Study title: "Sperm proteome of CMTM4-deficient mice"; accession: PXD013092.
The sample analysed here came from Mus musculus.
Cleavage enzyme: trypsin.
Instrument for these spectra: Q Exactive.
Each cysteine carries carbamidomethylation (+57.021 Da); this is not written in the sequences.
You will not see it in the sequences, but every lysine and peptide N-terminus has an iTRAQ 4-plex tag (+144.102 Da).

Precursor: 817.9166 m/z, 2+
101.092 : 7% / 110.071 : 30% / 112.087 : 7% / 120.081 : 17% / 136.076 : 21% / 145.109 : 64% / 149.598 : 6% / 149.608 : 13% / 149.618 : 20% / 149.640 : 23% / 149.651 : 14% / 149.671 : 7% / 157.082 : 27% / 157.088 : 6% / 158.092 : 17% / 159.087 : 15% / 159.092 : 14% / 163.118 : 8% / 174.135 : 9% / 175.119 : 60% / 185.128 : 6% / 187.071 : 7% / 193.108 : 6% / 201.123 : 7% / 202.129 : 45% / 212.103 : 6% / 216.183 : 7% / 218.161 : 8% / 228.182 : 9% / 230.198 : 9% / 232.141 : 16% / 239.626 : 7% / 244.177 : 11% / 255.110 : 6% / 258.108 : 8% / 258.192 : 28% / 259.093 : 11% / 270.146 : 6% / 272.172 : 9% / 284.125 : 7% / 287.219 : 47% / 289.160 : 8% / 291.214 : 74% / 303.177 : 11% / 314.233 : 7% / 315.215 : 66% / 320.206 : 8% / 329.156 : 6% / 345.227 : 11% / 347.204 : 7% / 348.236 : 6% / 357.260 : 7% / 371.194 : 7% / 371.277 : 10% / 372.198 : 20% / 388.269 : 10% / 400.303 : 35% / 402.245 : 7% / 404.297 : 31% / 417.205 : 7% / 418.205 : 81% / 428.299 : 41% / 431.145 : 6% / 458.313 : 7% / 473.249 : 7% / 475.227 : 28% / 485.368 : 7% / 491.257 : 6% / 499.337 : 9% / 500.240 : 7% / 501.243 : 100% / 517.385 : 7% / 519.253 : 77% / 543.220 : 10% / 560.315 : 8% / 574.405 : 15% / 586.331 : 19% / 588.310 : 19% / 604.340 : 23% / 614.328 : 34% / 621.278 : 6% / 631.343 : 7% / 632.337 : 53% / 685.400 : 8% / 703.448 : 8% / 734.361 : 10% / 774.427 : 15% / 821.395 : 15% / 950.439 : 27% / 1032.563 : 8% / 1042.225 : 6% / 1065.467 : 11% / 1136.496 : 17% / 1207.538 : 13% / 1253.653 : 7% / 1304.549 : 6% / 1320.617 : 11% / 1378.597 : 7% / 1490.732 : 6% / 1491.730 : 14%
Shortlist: {"GILAADESIGSMGNR": "75%", "GILAADESVGTMGNR": "25%"}
Matched peaks for the first candidate:
immonium R-17: 112.087
tag ion: 145.109
y(1)-17: 158.092
a(1): 174.135
y(1): 175.119
b(1): 202.129
int AAD: 258.108
a(2): 287.219
y(2): 289.160
b(2): 315.215
y(3)-17: 329.156
int LAAD: 371.194
a(3): 400.303
b(3): 428.299
b(4): 499.337
y(6): 621.278
b(6): 685.400
y(7): 734.361
y(8): 821.395
y(9): 950.439
y(10): 1065.467
y(11): 1136.496
y(12): 1207.538
y(13): 1320.617